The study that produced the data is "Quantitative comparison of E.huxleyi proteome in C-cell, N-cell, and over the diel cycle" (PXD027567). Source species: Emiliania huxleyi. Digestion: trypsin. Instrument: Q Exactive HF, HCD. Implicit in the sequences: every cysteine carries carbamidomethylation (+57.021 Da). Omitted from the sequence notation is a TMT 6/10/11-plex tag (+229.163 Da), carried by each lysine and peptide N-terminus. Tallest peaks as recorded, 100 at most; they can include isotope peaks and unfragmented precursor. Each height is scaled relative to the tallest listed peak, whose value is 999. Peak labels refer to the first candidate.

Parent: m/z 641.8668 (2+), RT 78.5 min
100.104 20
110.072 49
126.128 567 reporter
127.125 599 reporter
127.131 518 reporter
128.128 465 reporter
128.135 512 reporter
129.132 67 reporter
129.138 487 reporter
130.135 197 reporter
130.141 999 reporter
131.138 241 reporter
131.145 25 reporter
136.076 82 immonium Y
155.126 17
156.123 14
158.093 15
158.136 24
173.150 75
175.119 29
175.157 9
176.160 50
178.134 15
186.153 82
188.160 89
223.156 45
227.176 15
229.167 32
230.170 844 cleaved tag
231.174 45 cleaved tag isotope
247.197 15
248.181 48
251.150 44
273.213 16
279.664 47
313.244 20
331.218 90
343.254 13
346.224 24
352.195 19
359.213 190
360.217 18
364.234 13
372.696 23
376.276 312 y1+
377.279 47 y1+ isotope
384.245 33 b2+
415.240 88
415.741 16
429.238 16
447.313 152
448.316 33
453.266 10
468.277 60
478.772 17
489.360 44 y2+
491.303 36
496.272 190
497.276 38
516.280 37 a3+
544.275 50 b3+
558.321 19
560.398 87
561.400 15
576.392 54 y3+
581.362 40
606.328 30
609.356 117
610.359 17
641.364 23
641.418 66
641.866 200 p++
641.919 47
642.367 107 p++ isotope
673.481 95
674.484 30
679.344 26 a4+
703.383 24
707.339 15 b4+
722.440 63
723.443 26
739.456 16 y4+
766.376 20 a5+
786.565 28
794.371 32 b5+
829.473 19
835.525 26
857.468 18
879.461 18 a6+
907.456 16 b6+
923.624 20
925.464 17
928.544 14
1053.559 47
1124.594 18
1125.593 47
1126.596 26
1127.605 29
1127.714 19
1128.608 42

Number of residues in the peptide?
It has 7 residues.

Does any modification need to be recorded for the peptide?
No.

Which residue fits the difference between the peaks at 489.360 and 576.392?
The gap is 87.032, which matches serine (S), residue mass 87.032.

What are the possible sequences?
PGCYSLK
Assignment confidence: fairly high, 95%
Close rivals: none found